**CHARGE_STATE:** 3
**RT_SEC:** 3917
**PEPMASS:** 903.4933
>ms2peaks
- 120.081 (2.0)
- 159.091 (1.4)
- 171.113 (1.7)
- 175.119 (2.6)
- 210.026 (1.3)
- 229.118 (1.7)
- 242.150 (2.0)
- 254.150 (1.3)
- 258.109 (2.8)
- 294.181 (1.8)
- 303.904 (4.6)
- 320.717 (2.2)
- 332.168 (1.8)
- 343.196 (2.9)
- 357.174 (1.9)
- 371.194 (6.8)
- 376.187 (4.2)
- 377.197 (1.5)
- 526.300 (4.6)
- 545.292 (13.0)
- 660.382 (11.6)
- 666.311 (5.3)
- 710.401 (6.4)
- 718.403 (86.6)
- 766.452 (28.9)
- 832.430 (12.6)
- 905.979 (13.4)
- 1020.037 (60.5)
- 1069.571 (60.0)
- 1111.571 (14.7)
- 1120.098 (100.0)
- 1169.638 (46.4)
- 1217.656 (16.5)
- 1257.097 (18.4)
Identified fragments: 175.119 -> y1, 660.382 -> y5, 718.403 -> y12++, 905.979 -> y15++, 1020.037 -> y17++, 1069.571 -> y18++, 1120.098 -> y19++, 1169.638 -> y20++, 171.113 -> b2, 242.150 -> b3, 371.194 -> b4, 343.196 -> a4, 229.118 -> int. EV, 258.109 -> int. GAE, 357.174 -> int. GAEV, 376.187 -> int. VEF, 120.081 -> imm. F
Potential peptides:
#1 LGAEVTVVEFLDHIVPTLDSEIRR (90%)
Mods: none | Chemical formula: C121H198N32O38 | Precursor mass error: +1.3 ppm | Matched intensity: 75% | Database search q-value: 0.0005 | Order not shown by the fragments: L1-G2, V8-E9, F10-D12, H13-D19, S20-R23

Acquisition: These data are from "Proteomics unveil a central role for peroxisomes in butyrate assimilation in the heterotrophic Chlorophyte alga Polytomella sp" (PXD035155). Species: Polytomella sp. SAG 198.80. The study asks which metabolic pathways let the non-photosynthetic green alga Polytomella sp. assimilate butyrate, a volatile fatty acid found in dark fermentation effluents. Cells were grown on acetate or butyrate at 1 gC/L, sampled in exponential phase and compared by label-free quantitative proteomics, with three biological replicates per carbon source. Recorded for this sample: strain: SAG 198.80; material: cells; medium: HAP medium with acetate (1 gC/L); time: exponential growth phase. Enzymatic digestion was performed using trypsin. Instrument used: Q Exactive HF.